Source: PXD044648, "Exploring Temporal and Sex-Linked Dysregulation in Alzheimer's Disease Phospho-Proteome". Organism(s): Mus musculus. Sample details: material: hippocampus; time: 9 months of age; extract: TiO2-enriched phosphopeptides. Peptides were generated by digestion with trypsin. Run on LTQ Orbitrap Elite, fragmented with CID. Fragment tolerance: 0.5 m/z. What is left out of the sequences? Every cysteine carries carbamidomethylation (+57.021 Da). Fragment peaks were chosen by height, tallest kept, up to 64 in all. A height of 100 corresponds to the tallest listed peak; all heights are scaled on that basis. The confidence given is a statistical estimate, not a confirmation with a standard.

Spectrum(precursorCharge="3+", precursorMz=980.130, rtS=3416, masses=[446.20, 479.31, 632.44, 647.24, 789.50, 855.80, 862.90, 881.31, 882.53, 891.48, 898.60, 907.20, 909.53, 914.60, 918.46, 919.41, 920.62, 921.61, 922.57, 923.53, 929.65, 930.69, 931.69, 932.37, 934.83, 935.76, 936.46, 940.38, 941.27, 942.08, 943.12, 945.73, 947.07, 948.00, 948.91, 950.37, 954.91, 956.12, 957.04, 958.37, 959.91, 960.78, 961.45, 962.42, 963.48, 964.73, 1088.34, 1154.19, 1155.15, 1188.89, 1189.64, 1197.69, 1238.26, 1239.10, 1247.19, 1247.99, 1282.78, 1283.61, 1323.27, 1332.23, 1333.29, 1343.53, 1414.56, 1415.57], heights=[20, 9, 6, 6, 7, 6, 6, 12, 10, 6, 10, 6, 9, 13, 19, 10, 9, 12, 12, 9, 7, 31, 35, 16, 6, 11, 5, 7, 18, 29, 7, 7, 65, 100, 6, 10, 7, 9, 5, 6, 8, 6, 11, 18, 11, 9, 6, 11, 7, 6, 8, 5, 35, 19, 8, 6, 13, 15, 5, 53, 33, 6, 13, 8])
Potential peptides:
  APAPAAPAAAEPQAEAPAAAASS[+79.9663]EQSVAVKE, probability 65%
  APAPAAPAAAEPQAEAPAAAAS[+79.9663]SEQSVAVKE, probability 20%
The site of the modification is ambiguous.
Source protein: Brain acid soluble protein 1 (Basp1, Q91XV3)
Location: 196-226
Taxon: Mus musculus
Neutral mass: 2937.368 Da
Fragment assignments, assuming the first:
446.20	y4
632.44	y6
962.42	y19^2
479.31	b6
647.24	b8
918.46	b11
1343.53	b15
1414.56	b16
942.08	b22^2
1154.19	b25^2
1247.19	b27^2
1282.78	b28^2
1332.23	b29^2
958.37	y9-H3PO4
1238.26	b27-H2O^2
1283.61	b29-H3PO4^2
1323.27	b29-H2O^2
898.60	y18^2 or b21^2
947.07	p-H3PO4^3
919.41	b11 M+1
1415.57	b16 M+1